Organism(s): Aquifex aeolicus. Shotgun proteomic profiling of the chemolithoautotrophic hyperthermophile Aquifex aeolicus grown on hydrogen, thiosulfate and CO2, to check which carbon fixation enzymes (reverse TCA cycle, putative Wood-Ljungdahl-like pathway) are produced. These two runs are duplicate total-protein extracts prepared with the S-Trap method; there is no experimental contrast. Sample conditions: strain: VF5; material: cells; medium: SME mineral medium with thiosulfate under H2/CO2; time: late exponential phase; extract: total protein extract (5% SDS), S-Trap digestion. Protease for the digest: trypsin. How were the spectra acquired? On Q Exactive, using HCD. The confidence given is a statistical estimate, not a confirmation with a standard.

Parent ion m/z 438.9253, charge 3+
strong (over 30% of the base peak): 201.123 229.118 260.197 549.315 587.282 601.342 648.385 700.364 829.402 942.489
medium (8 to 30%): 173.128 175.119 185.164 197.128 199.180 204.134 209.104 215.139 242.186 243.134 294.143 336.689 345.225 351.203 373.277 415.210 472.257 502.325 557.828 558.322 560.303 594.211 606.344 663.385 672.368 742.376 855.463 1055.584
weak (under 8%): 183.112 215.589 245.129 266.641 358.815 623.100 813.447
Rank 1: LSDRDIIEILK
Assignment confidence: 0.99
Mods: none; Elemental formula: C58H103N15O19; Explained intensity: 64%; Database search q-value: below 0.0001; From protein: Flagellar motor switch protein FliG (fliG, O66891); Location: 245-255; Measured neutral mass: 1313.754 Da; Order taken from the database: D3-R4, L10-K11
Ions assigned:
260.197  y2
373.277  y3
502.325  y4
557.828  y9(2+)
601.342  y10(2+)
201.123  b2
472.257  b4
587.282  b5
294.143  b5(2+)
700.364  b6
813.447  b7
942.489  b8
1055.584  b9
242.186  y2-18
549.315  y9-17(2+)
183.112  b2-18
173.128  a2
672.368  a6
215.139  internal-IE-28
229.118  internal-DI
243.134  internal-IE